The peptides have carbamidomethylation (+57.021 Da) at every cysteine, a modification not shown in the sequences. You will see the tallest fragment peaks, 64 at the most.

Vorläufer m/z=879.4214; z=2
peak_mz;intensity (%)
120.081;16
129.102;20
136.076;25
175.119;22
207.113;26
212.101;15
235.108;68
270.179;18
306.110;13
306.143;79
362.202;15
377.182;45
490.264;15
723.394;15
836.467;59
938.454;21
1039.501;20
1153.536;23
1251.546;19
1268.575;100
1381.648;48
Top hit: AYAAIDNTSSAEEIFR - 99%
Modifications: none
Precursor mass error: +0.8 ppm
Bond coverage: 8 of 15
Precursor neutral mass: 1756.828 Da
Ion assignments: 120.08: imm F, 136.08: imm Y, 175.12: y1, 207.11: a2, 235.11: b2, 306.14: b3, 377.18: b4, 490.26: b5, 938.45: y8, 1039.50: y9, 1153.54: y10, 1251.55: y11-NH3, 1268.58: y11, 1381.65: y12

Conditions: The proteins had been digested by trypsin. Instrument for these spectra: Q Exactive.